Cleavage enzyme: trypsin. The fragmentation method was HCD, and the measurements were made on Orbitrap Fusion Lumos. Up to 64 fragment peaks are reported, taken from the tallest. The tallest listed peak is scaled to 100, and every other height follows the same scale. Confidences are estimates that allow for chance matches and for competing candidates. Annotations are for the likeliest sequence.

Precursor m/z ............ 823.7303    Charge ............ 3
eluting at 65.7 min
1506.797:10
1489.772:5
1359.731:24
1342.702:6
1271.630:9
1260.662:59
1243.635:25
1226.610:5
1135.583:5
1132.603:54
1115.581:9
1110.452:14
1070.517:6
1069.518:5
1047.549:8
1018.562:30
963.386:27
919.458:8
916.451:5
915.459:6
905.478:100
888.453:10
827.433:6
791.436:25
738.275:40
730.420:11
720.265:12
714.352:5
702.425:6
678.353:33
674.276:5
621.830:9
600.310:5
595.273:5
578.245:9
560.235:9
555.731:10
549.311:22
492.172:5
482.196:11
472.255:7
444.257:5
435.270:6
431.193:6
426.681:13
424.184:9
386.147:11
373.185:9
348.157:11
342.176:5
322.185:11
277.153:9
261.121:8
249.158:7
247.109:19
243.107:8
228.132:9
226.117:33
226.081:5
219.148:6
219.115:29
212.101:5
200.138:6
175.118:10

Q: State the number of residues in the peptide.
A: Its length is 20 residues.

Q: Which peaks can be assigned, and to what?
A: 175.12 -> y1, 322.19 -> y2, 435.27 -> y3, 549.31 -> y4, 678.35 -> y5, 791.44 -> y6, 905.48 -> y7, 1018.56 -> y8, 1132.60 -> y9, 1260.66 -> y10, 1359.73 -> y11, 1506.80 -> y12, 247.11 -> b2, 348.16 -> b3, 578.25 -> b5, 738.28 -> b6, 963.39 -> b8, 1110.45 -> b9, 888.45 -> y7-NH3, 1115.58 -> y9-NH3, 1243.64 -> y10-NH3, 621.83 -> y10-H2O²⁺, 1342.70 -> y11-NH3, 1489.77 -> y12-NH3, 431.19 -> b4-H2O, 560.24 -> b5-H2O, 674.28 -> b6-CH4SO, 720.27 -> b6-H2O, 219.12 -> a2, 200.14 -> int(VQ-CO), 226.12 -> int(PQ), 228.13 -> int(VQ), 243.11 -> int(QN), 342.18 -> int(VQN), 373.19 -> int(PQF), 386.15 -> int(C[Carbamidomethyl]PQ), 472.26 -> int(PQFV), 492.17 -> int(TTEC[Carbamidomethyl]), 600.31 -> int(PQFVQ), 714.35 -> int(PQFVQN)

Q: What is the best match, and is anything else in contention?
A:
1) M[Oxidation]VTTEC[Carbamidomethyl]PQFVQNINIENLFR (confidence 0.99)

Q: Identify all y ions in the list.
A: y1, y2, y3, y4, y5, y6, y7, y8, y9, y10, y11 and y12.

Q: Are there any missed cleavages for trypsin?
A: None.